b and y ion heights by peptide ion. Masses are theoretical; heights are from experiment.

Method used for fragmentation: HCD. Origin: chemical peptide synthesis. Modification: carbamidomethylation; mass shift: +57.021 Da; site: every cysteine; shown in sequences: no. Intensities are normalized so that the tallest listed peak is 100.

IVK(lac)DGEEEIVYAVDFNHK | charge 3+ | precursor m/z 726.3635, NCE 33
147.113;78 y1
213.160;22 b2
284.172;19 y2
398.215;7 y3
413.276;11 b3
545.283;23 y4
660.310;33 y5
714.367;19 b6
732.362;35 y12++
759.378;30 y6
759.390;30 b13++
825.394;10 y14++
830.416;100 y7
972.452;26 b8
993.479;60 y8
1085.536;12 b9
1092.547;28 y9
1205.631;10 y10

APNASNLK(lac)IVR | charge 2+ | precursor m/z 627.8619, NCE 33
169.097;16 b2
175.119;19 y1
274.187;12 y2
283.140;30 b3
354.177;12 b4
387.271;16 y3
441.209;2 b5
451.277;1 y7++
555.252;1 b6
587.388;29 y4
592.343;37 y10++
668.336;2 b7
700.472;20 y5
814.515;38 y6
868.452;2 b8
901.547;84 y7
972.584;71 y8
1086.627;100 y9
1183.679;5 y10

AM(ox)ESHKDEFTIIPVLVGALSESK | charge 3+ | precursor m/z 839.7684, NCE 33
147.113;10 y1
219.080;6 b2
234.145;6 y2
348.122;3 b3
435.154;1 b4
450.219;9 y4
472.693;2 b8++
546.227;5 b9++
550.322;12 y11++
563.304;7 y5
572.213;2 b5
596.751;22 b10++
634.341;6 y6
653.293;13 b11++
691.362;31 y7
700.308;5 b6
790.430;25 y8
815.335;3 b7
903.515;27 y9
944.378;6 b8
1002.583;12 y10
1091.446;5 b9
1099.636;100 y11
1192.494;7 b10
1212.720;8 y12
1305.578;10 b11
1418.662;13 b12

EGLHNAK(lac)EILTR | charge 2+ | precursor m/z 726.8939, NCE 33
175.119;20 y1
187.071;9 b2
276.167;8 y2
300.155;1 b3
389.251;12 y3
437.214;17 b4
476.230;2 b8++
502.335;13 y4
551.257;7 b5
577.320;62 y9++
622.294;7 b6
631.377;14 y5
633.862;5 y10++
662.373;9 y11++
822.410;5 b7
831.493;29 y6
902.531;49 y7
951.453;6 b8
1016.573;100 y8
1064.537;5 b9
1153.632;20 y9
1177.621;1 b10

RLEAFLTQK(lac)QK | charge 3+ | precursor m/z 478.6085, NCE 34
147.113;48 y1
270.192;3 b2
275.171;9 y2
352.701;2 y5++
399.235;21 b3
416.240;2 b7++
470.272;63 b4
475.287;33 y3
580.327;2 b9++
603.346;14 y4
617.341;100 b5
704.394;46 y5
730.425;22 b6
817.478;8 y6
831.472;3 b7
959.531;3 b8

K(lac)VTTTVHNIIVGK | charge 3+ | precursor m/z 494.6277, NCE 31
147.113;71 y1
152.105;1 y3++
201.123;32 b3++
204.134;100 y2
300.192;45 b2
302.171;8 b5++
303.203;68 y3
390.740;49 y7++
401.239;21 b3
416.287;11 y4
420.235;5 b7++
440.274;21 y8++
477.256;82 b8++
490.798;29 y9++
502.287;7 b4
529.371;16 y5
533.798;18 b9++
541.322;29 y10++
591.846;79 y11++
603.335;18 b5
641.380;25 y12++
643.414;34 y6
702.403;4 b6
780.473;45 y7
879.541;8 y8
953.505;3 b8
980.589;25 y9
1066.589;3 b9
1081.636;1 y10
1182.684;2 y11

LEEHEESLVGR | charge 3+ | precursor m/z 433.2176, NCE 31
166.108;1 y3++
175.119;100 y1
232.140;15 y2
243.134;12 b2
319.643;1 b5++
331.209;29 y3
372.177;1 b3
384.164;5 b6++
395.209;1 y7++
444.293;7 y4
463.738;31 y8++
509.235;7 b4
528.259;12 y9++
531.325;10 y5
533.756;1 b9++
562.267;5 b10++
592.781;9 y10++
660.367;9 y6
789.410;10 y7
854.353;7 b7
926.469;2 y8
967.437;1 b8

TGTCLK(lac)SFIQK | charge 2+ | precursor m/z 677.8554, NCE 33
147.113;46 y1
159.076;34 b2
260.124;18 b3
275.171;39 y2
388.255;33 y3
535.324;23 y4
622.356;94 y5
822.472;100 y6
935.556;74 y7
1253.656;10 y10

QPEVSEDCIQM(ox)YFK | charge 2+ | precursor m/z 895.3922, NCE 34
147.113;100 y1
226.119;95 b2
294.181;20 y2
454.230;57 b4
457.245;22 y3
541.262;47 b5

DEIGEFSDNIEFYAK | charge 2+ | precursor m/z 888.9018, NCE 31
147.113;28 y1
218.150;19 y2
245.077;100 b2
358.161;23 b3
381.213;16 y3
415.182;17 b4
500.243;2 y8++
528.282;35 y4
544.225;6 b5
657.324;21 y5
691.293;3 b6
770.408;7 y6
884.451;5 y7
999.478;17 y8
1007.395;1 b9
1086.510;20 y9
1120.479;2 b10
1233.579;22 y10
1362.621;7 y11
1419.643;17 y12

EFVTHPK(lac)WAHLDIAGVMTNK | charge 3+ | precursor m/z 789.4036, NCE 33
147.113;42 y1
181.605;16 y3++
261.156;49 y2
277.118;59 b2
362.203;41 y3
376.187;25 b3
477.234;8 b4
493.244;42 y4
592.312;8 y5
599.816;18 y11++
614.293;26 b5
649.334;36 y6
653.322;29 b10++
709.864;7 b11++
711.346;8 b6
720.371;46 y7
728.374;9 y13++
767.378;73 b12++
823.920;21 b13++
828.432;10 y14++
833.455;30 y8
859.438;29 b14++
876.959;100 y15++
887.949;56 b15++
911.462;10 b7
937.483;28 b16++
945.488;14 y16++
948.482;54 y9
996.012;12 y17++
1003.004;6 b17++
1045.546;13 y18++
1061.566;40 y10
1097.542;18 b8
1168.579;43 b9
1198.625;20 y11
1269.662;12 y12
1305.637;10 b10
1455.741;8 y13
1752.910;8 y15

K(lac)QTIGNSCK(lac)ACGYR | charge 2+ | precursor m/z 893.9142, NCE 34
175.119;82 y1
329.182;100 b2
338.182;13 y2
395.204;29 y3
430.230;91 b3
1187.493;52 y9